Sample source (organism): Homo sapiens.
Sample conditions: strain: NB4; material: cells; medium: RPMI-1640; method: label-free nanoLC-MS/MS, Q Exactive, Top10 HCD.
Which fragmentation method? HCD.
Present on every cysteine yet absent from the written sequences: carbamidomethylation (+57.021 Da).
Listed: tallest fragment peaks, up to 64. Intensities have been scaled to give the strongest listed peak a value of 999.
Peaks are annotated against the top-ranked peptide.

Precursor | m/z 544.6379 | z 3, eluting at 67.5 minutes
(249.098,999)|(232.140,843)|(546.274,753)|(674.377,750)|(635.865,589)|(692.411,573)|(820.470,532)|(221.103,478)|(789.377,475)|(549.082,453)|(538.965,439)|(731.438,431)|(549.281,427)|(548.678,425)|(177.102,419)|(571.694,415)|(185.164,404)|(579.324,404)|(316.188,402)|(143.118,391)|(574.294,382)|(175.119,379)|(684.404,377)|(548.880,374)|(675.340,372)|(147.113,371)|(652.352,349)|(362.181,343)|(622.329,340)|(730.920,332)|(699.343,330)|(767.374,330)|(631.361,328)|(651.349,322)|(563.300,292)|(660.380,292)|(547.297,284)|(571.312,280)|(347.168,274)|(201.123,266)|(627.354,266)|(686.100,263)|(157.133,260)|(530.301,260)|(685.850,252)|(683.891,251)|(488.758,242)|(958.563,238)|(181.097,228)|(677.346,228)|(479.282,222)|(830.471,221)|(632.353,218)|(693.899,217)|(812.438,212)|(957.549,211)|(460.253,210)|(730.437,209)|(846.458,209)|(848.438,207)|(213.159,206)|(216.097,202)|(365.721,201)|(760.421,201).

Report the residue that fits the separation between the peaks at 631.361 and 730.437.
The gap amounts to 99.076; the matching residue is valine (V) at residue mass 99.068.

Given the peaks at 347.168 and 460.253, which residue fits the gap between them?
The match is leucine or isoleucine (L/I): gap 113.085, residue mass 113.084.

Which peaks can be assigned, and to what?
  175.12 y1
  221.10 a2
  232.14 y2
  249.10 b2
  316.19 b5(2+)
  347.17 y3
  362.18 b3
  365.72 b6(2+)
  460.25 y4
  479.28 b8(2+)
  538.97 parent-17(3+)
  574.29 y5
  579.32 y10(2+)
  627.35 y11-17(2+)
  631.36 b5
  635.87 y11(2+)
  675.34 y6
  683.89 y12-17(2+)
  692.41 y12(2+)
  730.44 b6
  789.38 y7
  957.55 b8

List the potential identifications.
[-17.0265]-QHILRVLNTNIDGR
Match confidence: confident

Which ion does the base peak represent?
The ion b2 accounts for m/z 249.098: the first 2 residues (QH), charge 1+.

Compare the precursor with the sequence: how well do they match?
A theoretical m/z of 544.6374 puts the error at +0.9 ppm.

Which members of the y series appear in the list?
y1, y2, y3, y4, y5, y6, y7, y10, y11 and y12.

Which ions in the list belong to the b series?
b2, b3, b5, b6 and b8.